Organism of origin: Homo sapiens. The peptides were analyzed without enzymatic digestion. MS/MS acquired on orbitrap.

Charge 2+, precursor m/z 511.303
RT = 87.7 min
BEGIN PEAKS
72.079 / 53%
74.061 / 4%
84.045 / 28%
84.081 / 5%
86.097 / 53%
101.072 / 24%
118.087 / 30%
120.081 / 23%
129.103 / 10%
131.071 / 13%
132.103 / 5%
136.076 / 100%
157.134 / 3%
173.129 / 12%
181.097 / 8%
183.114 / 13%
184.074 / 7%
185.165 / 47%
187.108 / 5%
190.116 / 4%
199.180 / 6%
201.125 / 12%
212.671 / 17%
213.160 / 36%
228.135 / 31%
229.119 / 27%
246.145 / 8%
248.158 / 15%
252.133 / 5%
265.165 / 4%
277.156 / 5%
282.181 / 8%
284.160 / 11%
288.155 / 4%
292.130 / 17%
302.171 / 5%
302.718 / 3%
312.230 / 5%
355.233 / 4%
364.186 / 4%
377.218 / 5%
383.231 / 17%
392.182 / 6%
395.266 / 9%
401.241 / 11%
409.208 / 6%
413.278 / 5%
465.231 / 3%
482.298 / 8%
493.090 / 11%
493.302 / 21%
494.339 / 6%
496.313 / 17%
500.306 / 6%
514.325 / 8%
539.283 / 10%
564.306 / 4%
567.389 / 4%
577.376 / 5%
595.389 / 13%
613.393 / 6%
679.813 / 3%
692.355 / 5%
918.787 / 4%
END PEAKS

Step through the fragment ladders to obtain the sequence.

Charge 2+ and m/z 511.303 put the neutral mass of the precursor at 1020.591 Da.

y fragments, read from the C-terminus, starting with one water and one proton (19.018):
y1 118.087: +99.069 = V
y2 246.145: +128.058 = Q
y3 409.208: +163.063 = Y
Gap between the last y ion and the whole peptide (MH+): 612.39 = an unread stretch

The b series is read from the N-terminus and starts from a proton (1.007):
b2 213.160: +212.153 = a gap (could be L/I + V, in either order)
b3 312.230: +99.070 = V
b4 413.278: +101.048 = T
b5 500.306: +87.028 = S
b6 613.393: +113.087 = L/I
Subtracting water and the last b ion from MH+: 390.20 = an unread stretch

These singly charged ions give only part of the sequence: (212.153 Da)VTSLYQV. Leu and Ile weigh the same, so both are written L.

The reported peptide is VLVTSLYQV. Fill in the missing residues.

212.153 Da is VL, whose residues add up to 212.152.
The peptide's calculated mass is 1020.586 Da.

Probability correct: 0.99
Interpreted peaks:
* 72.079 = Imm-V
* 74.061 = Imm-T
* 84.045 = Imm-Q-NH3
* 86.097 = Imm-L/I
* 101.072 = Imm-Q
* 118.087 = y1
* 136.076 = Imm-Y
* 173.129 = int. VT-CO
* 183.114 = int. VT-H2O
* 185.165 = a2
* 201.125 = int. VT
* 213.160 = b2
* 228.135 = y2-H2O
* 229.119 = y2-NH3
* 246.145 = y2
* 277.156 = int. LY
* 284.160 = int. TSL-H2O
* 288.155 = int. VTS
* 292.130 = int. YQ
* 302.171 = int. TSL
* 312.230 = b3
* 364.186 = int. SLY
* 392.182 = y3-NH3
* 395.266 = b4-H2O
* 401.241 = int. LVTS
* 409.208 = y3
* 413.278 = b4
* 482.298 = b5-H2O
* 500.306 = b5
* 595.389 = b6-H2O
* 613.393 = b6
* 692.355 = y6-H2O